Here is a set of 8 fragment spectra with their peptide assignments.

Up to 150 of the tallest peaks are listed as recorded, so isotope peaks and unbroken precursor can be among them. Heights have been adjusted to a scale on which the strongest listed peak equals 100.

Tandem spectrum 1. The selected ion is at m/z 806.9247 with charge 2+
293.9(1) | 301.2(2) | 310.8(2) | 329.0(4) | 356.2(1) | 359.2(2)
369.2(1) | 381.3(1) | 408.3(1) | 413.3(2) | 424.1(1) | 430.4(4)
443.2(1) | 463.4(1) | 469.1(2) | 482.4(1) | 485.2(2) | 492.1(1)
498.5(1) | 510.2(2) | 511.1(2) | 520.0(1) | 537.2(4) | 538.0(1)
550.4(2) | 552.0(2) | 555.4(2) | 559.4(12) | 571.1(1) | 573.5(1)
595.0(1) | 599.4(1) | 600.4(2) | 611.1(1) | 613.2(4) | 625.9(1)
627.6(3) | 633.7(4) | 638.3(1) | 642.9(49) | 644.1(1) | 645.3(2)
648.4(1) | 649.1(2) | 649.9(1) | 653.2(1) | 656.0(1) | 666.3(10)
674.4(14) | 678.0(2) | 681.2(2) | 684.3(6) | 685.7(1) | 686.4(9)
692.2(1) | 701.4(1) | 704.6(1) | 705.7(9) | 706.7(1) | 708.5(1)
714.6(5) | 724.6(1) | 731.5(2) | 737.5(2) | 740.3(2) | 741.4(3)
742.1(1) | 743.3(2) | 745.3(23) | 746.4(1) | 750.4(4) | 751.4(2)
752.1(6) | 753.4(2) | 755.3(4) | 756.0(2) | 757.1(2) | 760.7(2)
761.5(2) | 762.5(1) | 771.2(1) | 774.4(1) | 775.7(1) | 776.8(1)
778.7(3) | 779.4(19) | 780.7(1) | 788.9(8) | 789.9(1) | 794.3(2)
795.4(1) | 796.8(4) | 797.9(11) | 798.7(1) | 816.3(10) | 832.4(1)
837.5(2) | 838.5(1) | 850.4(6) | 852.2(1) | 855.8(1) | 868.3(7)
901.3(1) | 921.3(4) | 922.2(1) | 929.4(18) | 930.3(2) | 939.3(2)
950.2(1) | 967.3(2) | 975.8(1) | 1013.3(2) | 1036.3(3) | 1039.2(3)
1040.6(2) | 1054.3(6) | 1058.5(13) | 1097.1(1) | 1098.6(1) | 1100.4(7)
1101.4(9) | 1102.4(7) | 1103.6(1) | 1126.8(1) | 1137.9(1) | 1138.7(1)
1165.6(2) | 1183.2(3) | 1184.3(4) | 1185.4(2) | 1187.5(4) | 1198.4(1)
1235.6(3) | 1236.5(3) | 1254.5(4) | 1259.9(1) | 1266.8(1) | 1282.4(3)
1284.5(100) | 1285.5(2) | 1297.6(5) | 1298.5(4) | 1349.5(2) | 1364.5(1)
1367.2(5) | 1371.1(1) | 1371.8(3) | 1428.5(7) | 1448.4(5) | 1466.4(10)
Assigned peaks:
y3 359.2
y5 559.4
y6 674.4
y7 745.3
y8 816.3
y9 929.4
y10 1058.5
y11 1187.5
y12 1284.5
y12++ 642.9
y13++ 686.4
y15++ 750.4
b4 329.0
b7 684.3
b9 868.3
b10 939.3
b11 1054.3
b13 1254.5
y14-H2O++ 705.7
b6-H2O 537.2
b7-H2O 666.3
b8-H2O 779.4
b9-H2O 850.4
b10-H2O 921.3
b11-H2O 1036.3
b12-H2O 1165.6
b13-H2O 1236.5
b14-H2O 1349.5
precursor-H2O++ 797.9
b6-H2O isotope 538.0
y7 isotope 746.4
b10-H2O isotope 922.2
y9 isotope 930.3
y12 isotope 1285.5
First choice: LAGSPEEIAADEALVK - 99%
Measured neutral mass: 1611.835 Da

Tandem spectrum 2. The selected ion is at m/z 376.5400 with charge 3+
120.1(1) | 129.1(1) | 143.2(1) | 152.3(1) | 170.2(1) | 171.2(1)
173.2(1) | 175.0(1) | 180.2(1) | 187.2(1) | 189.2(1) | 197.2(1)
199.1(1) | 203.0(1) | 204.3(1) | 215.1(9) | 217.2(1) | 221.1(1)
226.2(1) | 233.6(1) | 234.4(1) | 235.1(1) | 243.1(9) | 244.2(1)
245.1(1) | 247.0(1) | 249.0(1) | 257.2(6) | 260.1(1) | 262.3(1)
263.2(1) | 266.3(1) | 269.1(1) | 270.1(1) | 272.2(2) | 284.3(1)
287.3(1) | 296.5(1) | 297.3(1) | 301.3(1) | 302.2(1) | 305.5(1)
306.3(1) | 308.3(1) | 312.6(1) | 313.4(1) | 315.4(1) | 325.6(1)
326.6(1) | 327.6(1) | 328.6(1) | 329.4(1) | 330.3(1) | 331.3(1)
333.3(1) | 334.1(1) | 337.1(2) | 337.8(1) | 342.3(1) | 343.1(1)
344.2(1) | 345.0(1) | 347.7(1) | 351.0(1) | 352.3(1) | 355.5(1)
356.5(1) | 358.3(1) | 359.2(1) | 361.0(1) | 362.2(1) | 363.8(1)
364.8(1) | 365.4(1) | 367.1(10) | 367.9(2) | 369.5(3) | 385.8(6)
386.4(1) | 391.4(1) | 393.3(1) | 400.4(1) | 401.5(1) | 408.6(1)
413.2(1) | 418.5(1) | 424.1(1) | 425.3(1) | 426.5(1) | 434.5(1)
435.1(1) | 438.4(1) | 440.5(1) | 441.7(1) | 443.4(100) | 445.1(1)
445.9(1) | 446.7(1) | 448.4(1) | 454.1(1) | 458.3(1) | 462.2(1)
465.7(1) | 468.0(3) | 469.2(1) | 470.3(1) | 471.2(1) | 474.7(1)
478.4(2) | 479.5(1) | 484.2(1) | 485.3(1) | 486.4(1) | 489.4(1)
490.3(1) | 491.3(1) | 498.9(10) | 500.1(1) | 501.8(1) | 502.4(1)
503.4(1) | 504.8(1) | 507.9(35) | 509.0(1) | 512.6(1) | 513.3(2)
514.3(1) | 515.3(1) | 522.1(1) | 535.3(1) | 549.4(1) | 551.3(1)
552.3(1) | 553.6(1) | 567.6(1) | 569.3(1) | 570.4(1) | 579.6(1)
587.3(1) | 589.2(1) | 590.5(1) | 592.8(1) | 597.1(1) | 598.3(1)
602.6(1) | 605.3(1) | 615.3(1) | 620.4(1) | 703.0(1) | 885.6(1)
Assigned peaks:
y2 272.2
y4 513.3
y4++ 257.2
y7++ 385.8
y8++ 443.4
y9++ 507.9
b2 243.1
y9-H2O++ 498.9
a2 or y5+++ 215.1
y4 isotope 514.3
First choice: LEDGAEIKPR - 99%
Measured neutral mass: 1126.598 Da

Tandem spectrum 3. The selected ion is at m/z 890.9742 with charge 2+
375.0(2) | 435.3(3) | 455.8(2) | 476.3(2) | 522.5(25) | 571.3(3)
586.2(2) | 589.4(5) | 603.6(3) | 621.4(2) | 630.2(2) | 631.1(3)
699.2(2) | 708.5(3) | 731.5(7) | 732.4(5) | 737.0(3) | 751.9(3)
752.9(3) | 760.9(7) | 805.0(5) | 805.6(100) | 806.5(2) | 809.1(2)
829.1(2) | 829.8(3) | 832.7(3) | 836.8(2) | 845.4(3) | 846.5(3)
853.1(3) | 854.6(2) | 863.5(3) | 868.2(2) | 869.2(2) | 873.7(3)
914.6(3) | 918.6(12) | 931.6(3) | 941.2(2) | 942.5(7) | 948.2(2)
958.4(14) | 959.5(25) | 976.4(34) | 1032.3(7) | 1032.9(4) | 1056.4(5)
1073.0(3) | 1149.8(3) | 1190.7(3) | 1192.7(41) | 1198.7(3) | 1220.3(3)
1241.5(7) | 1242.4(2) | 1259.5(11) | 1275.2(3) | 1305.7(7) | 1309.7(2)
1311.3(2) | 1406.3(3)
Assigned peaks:
y3 435.3
y4 522.5
y5 621.4
y6 708.5
y7 805.6
y8 918.6
y10 1192.7
y11 1305.7
b4 476.3
b5 589.4
b7 863.5
b8 976.4
b11 1259.5
b5-H2O 571.3
b6-H2O 731.5
b7-H2O 845.4
b7-NH3 846.5
b8-H2O 958.4
b8-NH3 959.5
y7 isotope 806.5
First choice: FINTLC[Carbamidomethyl]NIPSVSLFR - 99%
Measured neutral mass: 1779.934 Da

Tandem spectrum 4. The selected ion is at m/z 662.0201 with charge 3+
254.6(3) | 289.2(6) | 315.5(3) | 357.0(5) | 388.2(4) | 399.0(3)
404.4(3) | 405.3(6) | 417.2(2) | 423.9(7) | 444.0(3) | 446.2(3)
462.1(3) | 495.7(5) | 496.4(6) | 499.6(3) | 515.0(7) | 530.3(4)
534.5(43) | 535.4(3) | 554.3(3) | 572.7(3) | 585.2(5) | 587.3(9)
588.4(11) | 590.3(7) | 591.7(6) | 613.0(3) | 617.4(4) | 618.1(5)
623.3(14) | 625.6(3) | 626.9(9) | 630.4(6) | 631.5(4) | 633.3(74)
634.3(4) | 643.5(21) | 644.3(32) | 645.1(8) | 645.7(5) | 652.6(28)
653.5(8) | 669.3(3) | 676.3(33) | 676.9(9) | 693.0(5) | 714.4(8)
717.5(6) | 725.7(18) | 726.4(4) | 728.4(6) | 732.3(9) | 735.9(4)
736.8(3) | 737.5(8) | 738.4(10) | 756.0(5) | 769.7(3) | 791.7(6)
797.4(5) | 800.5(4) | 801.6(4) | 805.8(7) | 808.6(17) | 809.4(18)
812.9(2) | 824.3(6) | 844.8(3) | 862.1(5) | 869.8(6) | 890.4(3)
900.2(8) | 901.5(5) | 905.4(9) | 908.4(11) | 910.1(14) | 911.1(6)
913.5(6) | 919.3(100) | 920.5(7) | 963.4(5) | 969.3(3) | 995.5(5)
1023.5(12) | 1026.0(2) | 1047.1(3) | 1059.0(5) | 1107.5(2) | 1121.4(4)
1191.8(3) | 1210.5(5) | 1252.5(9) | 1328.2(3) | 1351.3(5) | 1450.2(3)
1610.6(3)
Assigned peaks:
y5 633.3
y6 732.3
y10++ 588.4
b6 623.3
b7 809.4
b8 908.4
b9 1023.5
b11 1252.5
b11++ 626.9
b12++ 676.3
b13++ 725.7
b16++ 919.3
y5 isotope 634.3
First choice: VPITVLWVDDNVVC[Carbamidomethyl]QVK - 99%
Measured neutral mass: 1983.038 Da

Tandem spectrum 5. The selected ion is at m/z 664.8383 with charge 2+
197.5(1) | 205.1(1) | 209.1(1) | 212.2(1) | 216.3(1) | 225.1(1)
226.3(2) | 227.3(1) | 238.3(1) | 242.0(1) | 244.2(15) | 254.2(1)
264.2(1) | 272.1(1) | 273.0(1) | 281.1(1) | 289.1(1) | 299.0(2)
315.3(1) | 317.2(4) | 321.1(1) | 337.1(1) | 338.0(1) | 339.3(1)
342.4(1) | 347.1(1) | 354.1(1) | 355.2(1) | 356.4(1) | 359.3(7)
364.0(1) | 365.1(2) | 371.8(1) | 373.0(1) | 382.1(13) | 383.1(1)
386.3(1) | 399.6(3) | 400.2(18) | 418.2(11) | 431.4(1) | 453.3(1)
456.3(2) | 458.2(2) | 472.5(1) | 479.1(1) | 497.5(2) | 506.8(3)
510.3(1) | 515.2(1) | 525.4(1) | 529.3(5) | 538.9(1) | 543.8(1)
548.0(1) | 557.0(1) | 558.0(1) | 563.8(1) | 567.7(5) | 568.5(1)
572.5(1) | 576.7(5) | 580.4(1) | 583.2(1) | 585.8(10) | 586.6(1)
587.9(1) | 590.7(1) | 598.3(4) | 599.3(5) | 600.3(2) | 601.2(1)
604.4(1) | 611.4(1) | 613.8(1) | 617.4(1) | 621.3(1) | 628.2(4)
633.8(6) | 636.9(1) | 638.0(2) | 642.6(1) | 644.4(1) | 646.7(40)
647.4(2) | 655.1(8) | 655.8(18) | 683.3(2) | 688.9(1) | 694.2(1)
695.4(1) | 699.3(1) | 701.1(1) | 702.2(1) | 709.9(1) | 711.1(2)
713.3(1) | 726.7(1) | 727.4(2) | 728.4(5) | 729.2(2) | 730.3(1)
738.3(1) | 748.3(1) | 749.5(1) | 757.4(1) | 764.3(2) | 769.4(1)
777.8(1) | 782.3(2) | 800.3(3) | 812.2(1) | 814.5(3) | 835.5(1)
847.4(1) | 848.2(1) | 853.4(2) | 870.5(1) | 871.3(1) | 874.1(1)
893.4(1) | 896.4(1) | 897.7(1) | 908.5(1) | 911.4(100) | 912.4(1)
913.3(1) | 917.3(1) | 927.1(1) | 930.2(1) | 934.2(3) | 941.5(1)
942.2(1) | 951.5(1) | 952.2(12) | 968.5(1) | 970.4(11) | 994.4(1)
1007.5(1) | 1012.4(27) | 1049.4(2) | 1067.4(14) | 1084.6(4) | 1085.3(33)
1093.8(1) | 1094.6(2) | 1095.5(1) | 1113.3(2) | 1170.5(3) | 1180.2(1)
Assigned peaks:
y2 244.2
y3 359.3
y5 529.3
y6 628.2
y8 814.5
y9 911.4
y10 1012.4
y10++ 506.8
y12 1170.5
y12++ 585.8
b4 317.2
b5 418.2
b9 800.3
b11 970.4
b12 1085.3
b4-H2O 299.0
b5-H2O 400.2
b8-H2O 683.3
b11-H2O 952.2
b12-H2O 1067.4
precursor-H2O++ 655.8
y9 isotope 912.4
First choice: SAGTTPGEVAVDPK - 99%
Measured neutral mass: 1327.662 Da

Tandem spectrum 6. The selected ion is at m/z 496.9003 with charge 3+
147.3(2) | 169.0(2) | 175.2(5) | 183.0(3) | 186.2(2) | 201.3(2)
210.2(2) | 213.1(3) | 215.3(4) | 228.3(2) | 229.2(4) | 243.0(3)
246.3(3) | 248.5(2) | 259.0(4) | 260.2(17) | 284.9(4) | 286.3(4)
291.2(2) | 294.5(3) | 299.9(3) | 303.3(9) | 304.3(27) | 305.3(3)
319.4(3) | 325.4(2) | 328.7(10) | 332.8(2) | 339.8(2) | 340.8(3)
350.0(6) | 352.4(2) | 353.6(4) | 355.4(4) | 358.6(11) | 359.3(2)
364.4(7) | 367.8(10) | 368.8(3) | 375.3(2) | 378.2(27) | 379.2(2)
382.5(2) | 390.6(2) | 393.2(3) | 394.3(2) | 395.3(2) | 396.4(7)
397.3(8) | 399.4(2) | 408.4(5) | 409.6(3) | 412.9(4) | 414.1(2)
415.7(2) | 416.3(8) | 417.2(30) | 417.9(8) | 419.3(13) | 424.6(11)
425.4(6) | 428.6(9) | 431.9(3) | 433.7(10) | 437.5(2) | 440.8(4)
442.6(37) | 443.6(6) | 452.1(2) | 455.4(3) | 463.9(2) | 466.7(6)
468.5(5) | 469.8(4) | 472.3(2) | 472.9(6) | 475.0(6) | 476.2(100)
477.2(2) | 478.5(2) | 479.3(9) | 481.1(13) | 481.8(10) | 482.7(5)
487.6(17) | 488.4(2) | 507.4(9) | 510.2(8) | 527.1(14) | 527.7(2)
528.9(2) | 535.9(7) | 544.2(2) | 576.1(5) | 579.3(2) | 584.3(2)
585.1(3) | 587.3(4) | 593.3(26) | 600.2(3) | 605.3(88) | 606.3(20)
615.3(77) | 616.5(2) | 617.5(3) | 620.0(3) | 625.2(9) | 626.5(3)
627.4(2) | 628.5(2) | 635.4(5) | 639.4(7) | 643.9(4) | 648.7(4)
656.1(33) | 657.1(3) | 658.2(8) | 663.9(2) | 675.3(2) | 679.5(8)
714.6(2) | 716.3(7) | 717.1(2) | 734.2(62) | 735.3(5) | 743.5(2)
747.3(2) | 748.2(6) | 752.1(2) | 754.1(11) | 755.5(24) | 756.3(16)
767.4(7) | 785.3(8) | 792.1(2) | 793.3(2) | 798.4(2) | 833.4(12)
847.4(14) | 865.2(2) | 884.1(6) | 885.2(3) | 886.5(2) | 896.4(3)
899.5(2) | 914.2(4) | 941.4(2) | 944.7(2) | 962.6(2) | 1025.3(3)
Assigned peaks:
y1 175.2
y2 304.3
y3 419.3
y4 476.2
y5 605.3
y5++ 303.3
y6 734.2
y6++ 367.8
y7 833.4
y7++ 417.2
y8++ 481.8
y11++ 615.3
y12++ 679.5
b2 260.2
b6 656.1
b6++ 328.7
b7 755.5
b7++ 378.2
b8++ 442.6
b9++ 507.4
b11++ 593.3
b8-H2O++ 433.7
y4 isotope 477.2
y5 isotope 606.3
b6 isotope 657.1
y6 isotope 735.3
First choice: MKPAVEVEEGDER - 99%
Measured neutral mass: 1487.679 Da

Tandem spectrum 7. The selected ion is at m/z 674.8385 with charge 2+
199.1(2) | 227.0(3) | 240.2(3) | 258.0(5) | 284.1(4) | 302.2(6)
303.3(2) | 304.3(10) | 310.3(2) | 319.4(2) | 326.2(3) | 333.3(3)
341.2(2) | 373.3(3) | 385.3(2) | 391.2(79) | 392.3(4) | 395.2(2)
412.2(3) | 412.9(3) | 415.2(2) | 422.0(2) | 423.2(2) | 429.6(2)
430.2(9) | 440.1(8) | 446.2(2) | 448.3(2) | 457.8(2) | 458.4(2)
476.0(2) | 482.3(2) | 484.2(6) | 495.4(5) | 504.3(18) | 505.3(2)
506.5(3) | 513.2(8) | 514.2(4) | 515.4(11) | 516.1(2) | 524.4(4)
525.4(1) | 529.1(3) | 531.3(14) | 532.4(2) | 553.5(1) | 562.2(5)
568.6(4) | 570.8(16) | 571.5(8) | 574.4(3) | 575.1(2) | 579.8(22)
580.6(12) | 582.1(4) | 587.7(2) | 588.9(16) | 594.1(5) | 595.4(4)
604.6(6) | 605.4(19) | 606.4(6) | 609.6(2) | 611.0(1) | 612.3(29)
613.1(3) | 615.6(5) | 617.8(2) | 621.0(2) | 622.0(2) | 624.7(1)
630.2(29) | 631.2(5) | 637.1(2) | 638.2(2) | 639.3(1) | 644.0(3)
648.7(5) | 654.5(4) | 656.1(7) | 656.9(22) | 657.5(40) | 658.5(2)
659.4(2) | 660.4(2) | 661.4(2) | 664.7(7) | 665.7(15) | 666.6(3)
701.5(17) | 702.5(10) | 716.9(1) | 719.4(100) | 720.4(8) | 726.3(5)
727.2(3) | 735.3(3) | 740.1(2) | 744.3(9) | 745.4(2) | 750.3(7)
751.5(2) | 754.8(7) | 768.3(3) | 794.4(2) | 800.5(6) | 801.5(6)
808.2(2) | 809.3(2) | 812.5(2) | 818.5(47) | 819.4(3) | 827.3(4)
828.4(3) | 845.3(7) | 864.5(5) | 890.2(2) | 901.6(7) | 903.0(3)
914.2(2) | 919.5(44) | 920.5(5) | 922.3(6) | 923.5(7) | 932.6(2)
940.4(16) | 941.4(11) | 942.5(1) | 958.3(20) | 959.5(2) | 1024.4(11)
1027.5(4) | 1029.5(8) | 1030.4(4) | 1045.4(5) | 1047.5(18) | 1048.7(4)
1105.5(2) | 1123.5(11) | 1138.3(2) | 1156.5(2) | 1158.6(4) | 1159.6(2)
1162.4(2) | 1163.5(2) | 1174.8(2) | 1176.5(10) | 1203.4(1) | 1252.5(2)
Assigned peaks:
y2 304.3
y3 391.2
y4 504.3
y5 605.4
y6 719.4
y7 818.5
y8 919.5
y9 1047.5
y10 1176.5
y10++ 588.9
b3 302.2
b4 430.2
b5 531.3
b6 630.2
b7 744.3
y7-H2O 800.5
y7-NH3 801.5
y9-H2O++ 515.4
y10-H2O 1158.6
y10-H2O++ 579.8
b3-H2O 284.1
b4-H2O 412.2
b5-H2O 513.2
b6-H2O 612.3
b7-H2O 726.3
b8-H2O 827.3
b9-H2O 940.4
b10-H2O 1027.5
b11-H2O 1156.5
precursor-H2O++ 665.7
y3 isotope 392.3
y4 isotope 505.3
b5 isotope 532.4
y5 isotope 606.4
b6-H2O isotope 613.1
b6 isotope 631.2
y6 isotope 720.4
b7-H2O isotope 727.2
b7 isotope 745.4
y7 isotope 819.4
y8 isotope 920.5
b9-H2O isotope 941.4
y9 isotope 1048.7
First choice: TAEQTVNTISER - 99%
Measured neutral mass: 1347.662 Da

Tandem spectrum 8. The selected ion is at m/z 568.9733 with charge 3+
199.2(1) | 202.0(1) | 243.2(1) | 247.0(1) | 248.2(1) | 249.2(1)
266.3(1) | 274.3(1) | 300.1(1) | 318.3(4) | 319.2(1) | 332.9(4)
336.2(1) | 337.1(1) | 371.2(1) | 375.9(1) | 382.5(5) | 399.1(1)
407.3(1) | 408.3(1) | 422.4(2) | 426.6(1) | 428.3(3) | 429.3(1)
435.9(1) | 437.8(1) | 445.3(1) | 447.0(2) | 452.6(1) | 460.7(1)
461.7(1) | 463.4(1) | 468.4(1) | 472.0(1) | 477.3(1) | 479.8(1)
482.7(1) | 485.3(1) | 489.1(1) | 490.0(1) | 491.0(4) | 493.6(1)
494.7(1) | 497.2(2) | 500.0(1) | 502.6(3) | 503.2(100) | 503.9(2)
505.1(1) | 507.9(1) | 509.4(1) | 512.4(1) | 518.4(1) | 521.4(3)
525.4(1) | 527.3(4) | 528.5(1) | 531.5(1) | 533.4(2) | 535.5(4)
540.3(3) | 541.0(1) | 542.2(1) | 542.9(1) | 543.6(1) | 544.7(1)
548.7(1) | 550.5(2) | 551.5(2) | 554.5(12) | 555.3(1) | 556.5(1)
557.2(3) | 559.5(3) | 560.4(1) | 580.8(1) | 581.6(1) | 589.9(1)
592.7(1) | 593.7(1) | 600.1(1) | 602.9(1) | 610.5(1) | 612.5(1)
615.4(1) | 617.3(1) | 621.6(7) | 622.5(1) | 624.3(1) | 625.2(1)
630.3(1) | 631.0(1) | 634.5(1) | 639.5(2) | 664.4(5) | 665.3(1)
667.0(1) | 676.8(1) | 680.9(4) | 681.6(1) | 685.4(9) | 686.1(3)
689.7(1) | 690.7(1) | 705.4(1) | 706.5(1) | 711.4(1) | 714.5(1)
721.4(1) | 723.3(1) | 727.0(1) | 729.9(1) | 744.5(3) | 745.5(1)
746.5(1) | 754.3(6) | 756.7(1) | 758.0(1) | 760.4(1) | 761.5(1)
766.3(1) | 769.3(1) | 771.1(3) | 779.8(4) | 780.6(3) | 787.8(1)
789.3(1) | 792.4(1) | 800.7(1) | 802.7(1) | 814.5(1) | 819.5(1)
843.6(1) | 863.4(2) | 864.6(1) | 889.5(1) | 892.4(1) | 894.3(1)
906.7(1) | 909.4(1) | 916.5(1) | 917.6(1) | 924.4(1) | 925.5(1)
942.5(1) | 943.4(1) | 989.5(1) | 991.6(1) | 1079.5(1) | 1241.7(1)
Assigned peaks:
y4 428.3
y5 527.3
y6 664.4
y6++ 332.9
y7++ 382.5
y11++ 621.6
y12++ 685.4
y13++ 754.3
y14+++ 535.5
b11++ 639.5
b14++ 779.8
b3-H2O 318.3
b14-H2O++ 771.1
y13+++ or b5-H2O 503.2
y4 isotope 429.3
y6 isotope 665.3
First choice: TPHKGYEEVHVPALK - 99%
Measured neutral mass: 1703.898 Da

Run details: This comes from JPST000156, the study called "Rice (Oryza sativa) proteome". The analysed material came from Oryza sativa. The protein sample was treated with trypsin for digestion. Spectra were acquired on LTQ Orbitrap. Fragment masses are of low resolution, good to about 0.5 m/z.